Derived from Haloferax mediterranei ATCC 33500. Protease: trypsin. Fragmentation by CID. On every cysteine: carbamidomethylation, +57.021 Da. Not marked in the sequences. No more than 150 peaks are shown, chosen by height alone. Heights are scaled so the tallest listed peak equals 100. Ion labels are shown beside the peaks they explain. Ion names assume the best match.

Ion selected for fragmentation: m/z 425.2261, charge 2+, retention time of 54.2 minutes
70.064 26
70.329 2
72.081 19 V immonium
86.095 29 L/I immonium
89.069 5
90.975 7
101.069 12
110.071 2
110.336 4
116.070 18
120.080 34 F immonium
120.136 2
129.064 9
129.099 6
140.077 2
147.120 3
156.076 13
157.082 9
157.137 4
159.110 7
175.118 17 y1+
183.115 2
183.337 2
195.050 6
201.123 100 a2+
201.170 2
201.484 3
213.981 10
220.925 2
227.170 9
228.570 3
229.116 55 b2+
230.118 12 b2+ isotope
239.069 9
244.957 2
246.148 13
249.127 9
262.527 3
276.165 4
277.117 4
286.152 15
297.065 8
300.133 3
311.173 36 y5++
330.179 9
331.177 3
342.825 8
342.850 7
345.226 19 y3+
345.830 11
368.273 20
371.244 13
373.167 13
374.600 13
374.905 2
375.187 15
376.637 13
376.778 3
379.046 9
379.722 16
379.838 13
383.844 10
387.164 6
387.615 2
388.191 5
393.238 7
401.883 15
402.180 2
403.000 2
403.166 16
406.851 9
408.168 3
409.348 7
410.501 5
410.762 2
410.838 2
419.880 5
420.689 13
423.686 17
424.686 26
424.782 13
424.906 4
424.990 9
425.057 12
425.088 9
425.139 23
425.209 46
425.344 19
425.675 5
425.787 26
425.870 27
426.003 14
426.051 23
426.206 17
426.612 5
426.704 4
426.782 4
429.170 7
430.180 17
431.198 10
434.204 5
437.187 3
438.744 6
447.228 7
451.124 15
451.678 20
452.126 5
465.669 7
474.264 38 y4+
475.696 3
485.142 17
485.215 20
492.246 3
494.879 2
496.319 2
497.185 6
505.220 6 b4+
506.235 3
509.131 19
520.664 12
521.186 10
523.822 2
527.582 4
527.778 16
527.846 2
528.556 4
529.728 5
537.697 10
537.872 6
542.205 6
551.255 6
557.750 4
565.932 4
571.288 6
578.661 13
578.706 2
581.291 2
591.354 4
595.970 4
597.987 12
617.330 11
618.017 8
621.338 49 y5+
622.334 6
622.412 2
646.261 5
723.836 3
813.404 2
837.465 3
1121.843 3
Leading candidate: DLFEVAR (0.75); another sequence or form (0.25)